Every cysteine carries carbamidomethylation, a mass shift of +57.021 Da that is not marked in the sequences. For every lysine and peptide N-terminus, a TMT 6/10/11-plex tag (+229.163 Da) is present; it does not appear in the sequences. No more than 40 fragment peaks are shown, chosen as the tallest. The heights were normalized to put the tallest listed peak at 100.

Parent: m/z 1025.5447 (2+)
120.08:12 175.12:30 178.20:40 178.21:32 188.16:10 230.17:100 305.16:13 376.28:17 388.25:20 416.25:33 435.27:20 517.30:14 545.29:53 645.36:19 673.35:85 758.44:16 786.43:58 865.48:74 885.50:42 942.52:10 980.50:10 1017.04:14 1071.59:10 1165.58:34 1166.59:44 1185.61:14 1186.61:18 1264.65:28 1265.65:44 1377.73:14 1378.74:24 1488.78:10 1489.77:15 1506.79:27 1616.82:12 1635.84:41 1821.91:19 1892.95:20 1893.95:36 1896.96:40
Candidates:
- WEQIVGQDSTLEIFR - near certain
Chemical formula: C90[13C]4H145N22[15N]O28
Calculated monoisotopic mass: 2049.0734 Da
Error: +0.7 ppm
From protein: Cytochrome P450 4A12A (Cyp4a12a, Q91WL5)
Observed mass: 2049.075 Da
Residues the ladder does not order: S9-E12, I13-F14
Explained peaks: y1 at 175.12 | y3 at 435.27 | y7 at 865.48 | y8 at 980.50 | y10 at 1165.58 | y11 at 1264.65 | y12 at 1377.73 | b1 at 416.25 | b2 at 545.29 | b3 at 673.35 | b4 at 786.43 | b5 at 885.50 | b6 at 942.52 | b8 at 1185.61 | y2-NH3 at 305.16 | y13-NH3 at 1488.78 | y14-H2O at 1616.82 | a1 at 388.25 | a2 at 517.30 | a3 at 645.36 | a4 at 758.44 | precursor-NH3^2+ at 1017.04 | Imm-F at 120.08 | tag ion at 230.17 | y10 13C at 1166.59 | b8 13C at 1186.61 | y13-NH3 13C at 1489.77

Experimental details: Sample from Mus musculus. Sample details: run type: fraction series; material: liver; genotype: Hlcs floxed; time: 24 h fasted; tmt mix: eGFP-injected control and iCre-injected Hlcs liver knockout; fraction: 7. Digest: trypsin. Measured on Orbitrap Fusion Lumos (HCD).